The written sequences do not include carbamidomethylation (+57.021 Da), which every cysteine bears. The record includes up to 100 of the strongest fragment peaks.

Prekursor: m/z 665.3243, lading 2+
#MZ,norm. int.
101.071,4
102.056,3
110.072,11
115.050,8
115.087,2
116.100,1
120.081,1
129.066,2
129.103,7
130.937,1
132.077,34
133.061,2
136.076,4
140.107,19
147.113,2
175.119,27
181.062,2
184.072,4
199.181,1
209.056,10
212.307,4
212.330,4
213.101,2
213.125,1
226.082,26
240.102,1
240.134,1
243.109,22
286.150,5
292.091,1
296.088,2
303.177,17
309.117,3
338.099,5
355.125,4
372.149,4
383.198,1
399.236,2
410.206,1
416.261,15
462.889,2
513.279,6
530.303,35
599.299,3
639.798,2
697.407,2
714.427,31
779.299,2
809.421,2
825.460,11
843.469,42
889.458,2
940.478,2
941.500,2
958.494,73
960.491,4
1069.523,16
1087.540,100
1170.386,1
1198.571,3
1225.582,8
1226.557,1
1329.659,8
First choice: NQEDEK[Propionyl]NLQR
Est. probability: 90%
Modifications: propionylation on K6; Formula: C53H88N18O22; Theoretical neutral mass: 1328.6321 Da; Precursor error: +1.5 ppm; Cleavages seen: 8 of 9; From protein: Regulator of Ty1 transposition protein 102 (RTT102, P53330); Neutral mass: 1328.634 Da; Order not shown by the fragments: N1-Q2
Fragment assignments: 101.071 Q immonium | 102.056 E immonium | 175.119 y1 | 226.082 b2-NH3 | 243.109 b2 | 286.150 y2-NH3 | 303.177 y2 | 355.125 b3-NH3 | 372.149 b3 | 399.236 y3-NH3 | 416.261 y3 | 513.279 y4-NH3 | 530.303 y4 | 599.299 y9-H2O²⁺ | 714.427 y5 | 825.460 y6-H2O | 843.469 y6 | 940.478 y7-H2O | 958.494 y7 | 1069.523 y8-H2O | 1087.540 y8 | 1198.571 y9-NH3

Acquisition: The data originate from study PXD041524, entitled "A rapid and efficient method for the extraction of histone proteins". This sample is of Saccharomyces cerevisiae origin. Histones extracted with acidified ethanol and processed by filter-aided sample preparation; peptides separated on home-made C18 column, 56-min acetonitrile gradient, Easy nLC-1000 with Q Exactive HF, data-dependent top-15 HCD. Proteins were subjected to digestion with trypsin. The experiment used Q Exactive HF as its mass spectrometer.